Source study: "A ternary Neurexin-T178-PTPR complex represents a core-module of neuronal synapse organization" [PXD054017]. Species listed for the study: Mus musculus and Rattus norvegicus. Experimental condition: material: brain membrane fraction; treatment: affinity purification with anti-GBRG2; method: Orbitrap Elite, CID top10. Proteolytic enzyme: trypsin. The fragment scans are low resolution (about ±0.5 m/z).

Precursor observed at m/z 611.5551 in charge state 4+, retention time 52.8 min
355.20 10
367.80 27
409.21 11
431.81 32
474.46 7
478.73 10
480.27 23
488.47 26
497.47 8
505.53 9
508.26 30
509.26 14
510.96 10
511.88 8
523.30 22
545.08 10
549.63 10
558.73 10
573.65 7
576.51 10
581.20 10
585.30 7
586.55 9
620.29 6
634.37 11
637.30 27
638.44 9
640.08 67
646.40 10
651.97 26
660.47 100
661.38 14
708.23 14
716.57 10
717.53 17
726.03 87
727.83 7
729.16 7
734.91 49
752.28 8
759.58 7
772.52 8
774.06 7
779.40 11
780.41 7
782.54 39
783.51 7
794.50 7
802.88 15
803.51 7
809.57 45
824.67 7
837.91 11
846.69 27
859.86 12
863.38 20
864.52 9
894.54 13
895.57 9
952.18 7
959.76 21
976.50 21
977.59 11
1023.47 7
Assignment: QLFHPEQLIT[+27.9949]GKEDAANNYAR (80%); QLFHPEQLITGK[+27.9949]EDAANNYAR (5%)
These differ only in where the modification sits.
Measured neutral mass: 2442.191 Da
Peaks accounted for, assuming the first: 409.21 y3, 497.47 b8(2+), 508.26 b4-18, 509.26 b4-18 iso1, 523.30 y4, 576.51 y10(2+), 620.29 y5-17, 637.30 y5, 638.44 y5 iso1, 640.08 y17(3+), 660.47 y12-18(2+), 708.23 y6, 726.03 y13(2+), 734.91 y19(3+), 752.28 b6, 779.40 y7, 780.41 y7 iso1, 782.54 y14(2+), 846.69 y15(2+), 863.38 b7-17, 864.52 b7-17 iso1, 894.54 y8, 895.57 y8 iso1, 952.18 b17-18(2+), 959.76 y17(2+), 976.50 b8-17, 977.59 b8-17 iso1, 1023.47 y9